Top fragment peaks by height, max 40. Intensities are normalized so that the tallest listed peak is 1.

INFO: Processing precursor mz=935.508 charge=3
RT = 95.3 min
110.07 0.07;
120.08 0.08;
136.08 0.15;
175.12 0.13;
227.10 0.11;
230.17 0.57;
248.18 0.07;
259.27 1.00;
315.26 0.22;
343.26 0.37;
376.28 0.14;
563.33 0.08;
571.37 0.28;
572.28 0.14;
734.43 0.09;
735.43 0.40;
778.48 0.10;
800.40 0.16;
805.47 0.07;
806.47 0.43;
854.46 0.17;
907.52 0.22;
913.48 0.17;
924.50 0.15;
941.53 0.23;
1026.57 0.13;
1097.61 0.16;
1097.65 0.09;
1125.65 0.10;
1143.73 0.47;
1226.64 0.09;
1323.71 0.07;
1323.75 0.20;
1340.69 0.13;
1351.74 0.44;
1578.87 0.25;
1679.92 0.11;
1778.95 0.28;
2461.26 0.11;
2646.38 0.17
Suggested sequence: [TMT6plex]-LPERSELAPEINEALIVEFYSR
Assignment confidence: 0.99
Molecular formula: C124[13C]4H203N30[15N]O39
Theoretical neutral mass: 2803.4959 Da
Bond coverage: 12 of 21
Species: Bacillus subtilis
Observed mass: 2803.502 Da
Peak labels: immonium F (120.08); immonium Y (136.08); y(1) (175.12); int(PE) (227.10); whole tag (230.17); a(1) (315.26); b(1) (343.26); b(8)++ (563.33); y(4) (572.28); y(6) (800.40); b(13)++ (854.46); y(7) (913.48); b(6)-NH3 (924.50); b(6) (941.53); y(8) (1026.57); a(8) (1097.65); b(8) (1125.65); y(10) (1226.64); a(10) (1323.75); y(11) (1340.69); b(10) (1351.74); b(12) (1578.87); b(14) (1778.95)

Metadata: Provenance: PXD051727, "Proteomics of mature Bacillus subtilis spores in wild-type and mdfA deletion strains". The sample derives from Bacillus subtilis PY79. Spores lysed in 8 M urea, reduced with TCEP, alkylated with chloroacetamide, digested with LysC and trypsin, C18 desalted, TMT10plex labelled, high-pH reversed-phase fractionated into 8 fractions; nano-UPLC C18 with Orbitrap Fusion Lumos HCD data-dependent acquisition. The sample: strain: PY79; material: mature spores; extract: high pH reversed-phase peptide fraction; fraction: 4. Proteins were cut into peptides with trypsin.